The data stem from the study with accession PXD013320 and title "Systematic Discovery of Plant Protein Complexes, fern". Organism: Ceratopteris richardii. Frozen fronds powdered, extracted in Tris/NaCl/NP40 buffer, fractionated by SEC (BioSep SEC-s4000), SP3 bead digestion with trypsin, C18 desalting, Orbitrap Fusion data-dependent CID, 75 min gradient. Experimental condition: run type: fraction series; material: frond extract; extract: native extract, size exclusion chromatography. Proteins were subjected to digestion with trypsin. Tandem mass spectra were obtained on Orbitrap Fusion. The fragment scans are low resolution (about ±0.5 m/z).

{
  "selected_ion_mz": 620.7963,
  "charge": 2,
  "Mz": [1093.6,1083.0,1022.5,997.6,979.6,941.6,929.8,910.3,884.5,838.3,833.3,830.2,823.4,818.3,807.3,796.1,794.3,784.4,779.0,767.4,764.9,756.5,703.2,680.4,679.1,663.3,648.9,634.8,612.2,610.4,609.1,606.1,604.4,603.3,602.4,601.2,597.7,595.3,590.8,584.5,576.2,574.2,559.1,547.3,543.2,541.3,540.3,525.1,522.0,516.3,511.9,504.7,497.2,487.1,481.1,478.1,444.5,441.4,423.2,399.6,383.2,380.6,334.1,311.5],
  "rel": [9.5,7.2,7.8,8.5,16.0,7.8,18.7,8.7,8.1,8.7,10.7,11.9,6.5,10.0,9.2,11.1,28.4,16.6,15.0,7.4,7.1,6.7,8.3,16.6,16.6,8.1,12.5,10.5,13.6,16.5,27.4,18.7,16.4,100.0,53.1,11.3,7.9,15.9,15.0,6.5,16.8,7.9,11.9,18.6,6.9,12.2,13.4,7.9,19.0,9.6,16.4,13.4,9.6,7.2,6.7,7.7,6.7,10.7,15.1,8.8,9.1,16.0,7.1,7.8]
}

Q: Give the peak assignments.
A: 423.2 y3+, 680.4 y5+, 794.3 y6+, 1022.5 y8+, 511.9 y8++, 1093.6 y9+, 547.3 y9++, 334.1 b3+, 818.3 b7+, 663.3 y5-NH3+, 543.2 b5-H2O+

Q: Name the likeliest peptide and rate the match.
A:
1) FADLNQEEFK	high, 98%

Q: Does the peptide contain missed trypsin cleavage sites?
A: Zero.

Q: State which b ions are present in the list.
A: b3 and b7.